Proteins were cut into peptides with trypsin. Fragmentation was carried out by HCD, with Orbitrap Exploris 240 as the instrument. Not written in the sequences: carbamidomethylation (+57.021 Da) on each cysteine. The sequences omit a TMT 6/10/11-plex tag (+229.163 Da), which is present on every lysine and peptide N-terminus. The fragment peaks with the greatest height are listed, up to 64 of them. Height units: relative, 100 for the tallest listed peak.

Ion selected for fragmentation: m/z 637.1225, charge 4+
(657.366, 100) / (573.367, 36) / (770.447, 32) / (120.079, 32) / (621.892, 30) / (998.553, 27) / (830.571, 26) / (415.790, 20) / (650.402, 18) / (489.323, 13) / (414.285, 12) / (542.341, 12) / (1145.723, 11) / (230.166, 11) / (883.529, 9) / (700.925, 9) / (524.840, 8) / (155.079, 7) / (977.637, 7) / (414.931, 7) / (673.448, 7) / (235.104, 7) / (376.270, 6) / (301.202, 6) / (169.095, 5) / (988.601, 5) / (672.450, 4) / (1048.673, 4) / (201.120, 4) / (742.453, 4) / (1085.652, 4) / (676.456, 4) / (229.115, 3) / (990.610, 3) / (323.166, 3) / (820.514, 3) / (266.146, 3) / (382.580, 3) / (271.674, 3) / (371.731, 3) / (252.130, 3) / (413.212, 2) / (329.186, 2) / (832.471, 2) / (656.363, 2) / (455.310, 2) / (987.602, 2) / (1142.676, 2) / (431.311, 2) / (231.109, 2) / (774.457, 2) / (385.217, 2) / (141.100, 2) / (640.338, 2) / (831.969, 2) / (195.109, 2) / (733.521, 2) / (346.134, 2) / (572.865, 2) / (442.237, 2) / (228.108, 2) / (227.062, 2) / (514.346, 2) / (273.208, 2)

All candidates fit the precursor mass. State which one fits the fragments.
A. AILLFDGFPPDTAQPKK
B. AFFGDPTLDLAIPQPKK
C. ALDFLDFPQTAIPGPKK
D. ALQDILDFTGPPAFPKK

Final answer: D, ALQDILDFTGPPAFPKK. Matched b and y ions: 6 for A, 5 for B, 6 for C and 24 for D.

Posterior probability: 0.99
Ion assignments: imm F 120.079, internal PA-CO 141.100, internal GP 155.079, internal PA 169.095, internal PP 195.109, internal DI-CO 201.120, internal DI 229.115, cleaved tag 230.166, internal GPP 252.130, internal PPA 266.146, a1+ 273.208, b1+ 301.202, internal GPPA 323.166, y1+ 376.270, y6+++ 382.580, internal PPAF 413.212, b2+ 414.285, y7+++ 414.931, y3++ 415.790, internal PK 455.310, y4++ 489.323, a3+ 514.346, y5++ 524.840, b3+ 542.341, y6++ 573.367, y7++ 621.892, b4-NH3+ 640.338, y8++ 650.402, b4+ 657.366, y9++ 700.925, y2+ 733.521, a5+ 742.453, b5+ 770.447, y10++ 774.457, y3+ 830.571, y11++ 831.969, y11++ 13C 832.471, b6+ 883.529, y4+ 977.637, b7+ 998.553, y5+ 1048.673, y6+ 1145.723